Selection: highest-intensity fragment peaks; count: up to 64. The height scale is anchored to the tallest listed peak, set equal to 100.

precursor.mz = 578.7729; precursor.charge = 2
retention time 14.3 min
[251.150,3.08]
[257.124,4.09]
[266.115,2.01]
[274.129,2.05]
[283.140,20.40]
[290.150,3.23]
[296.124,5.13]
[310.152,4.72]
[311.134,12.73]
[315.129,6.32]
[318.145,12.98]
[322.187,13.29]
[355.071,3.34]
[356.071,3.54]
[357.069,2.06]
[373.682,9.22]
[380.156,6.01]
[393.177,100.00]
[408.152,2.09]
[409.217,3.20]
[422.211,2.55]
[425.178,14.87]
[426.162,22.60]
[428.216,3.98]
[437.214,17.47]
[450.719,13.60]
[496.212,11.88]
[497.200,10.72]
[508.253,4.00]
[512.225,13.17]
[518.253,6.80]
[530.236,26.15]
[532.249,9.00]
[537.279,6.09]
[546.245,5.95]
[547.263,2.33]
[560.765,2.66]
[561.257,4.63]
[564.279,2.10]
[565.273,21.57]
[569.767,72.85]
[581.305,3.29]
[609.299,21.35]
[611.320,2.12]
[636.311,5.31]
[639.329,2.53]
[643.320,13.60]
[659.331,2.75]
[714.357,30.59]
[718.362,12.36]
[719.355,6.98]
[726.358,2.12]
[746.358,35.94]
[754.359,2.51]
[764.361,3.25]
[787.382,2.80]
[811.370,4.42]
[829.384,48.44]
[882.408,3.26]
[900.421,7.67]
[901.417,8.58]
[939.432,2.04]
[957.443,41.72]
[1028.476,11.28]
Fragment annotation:
y3 296.124
y4 393.177
y5 530.236
y6 643.320
y7 714.357
y8 829.384
y9 900.421
y9++ 450.719
y10 957.443
y11 1028.476
b3 257.124
b8 764.361
y8-H2O 811.370
y9-H2O 882.408
y10-H2O 939.432
b4-H2O 310.152
b4-NH3 311.134
b5-H2O 425.178
b5-NH3 426.162
b6-H2O 496.212
b6-NH3 497.200
b7-H2O 609.299
b8-H2O 746.358
b8-H2O++ 373.682
b9-H2O++ 422.211
b10-NH3 901.417
b11-H2O++ 532.249
parent-H2O++ 569.767
IH internal 251.150
AGAD internal 315.129
PGY internal 318.145
AIH internal 322.187
DAIH internal 437.214
Likeliest peptide: QAGADAIHPGYG, 0.99
Formula: C50H73N15O17
Mass error: +0.3 ppm
Intensity explained: 79%
Protein's organism: Myxococcus xanthus
Cleavage: one end was not made by the enzyme
Stretches of unproven order: G10-G12

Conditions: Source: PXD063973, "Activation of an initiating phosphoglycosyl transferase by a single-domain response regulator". organism=Myxococcus xanthus DK 1622. Recorded for this sample: strain: DK1622 background; material: cells. Digestion protease: trypsin. Spectra were recorded on Orbitrap Exploris 480 using HCD fragmentation.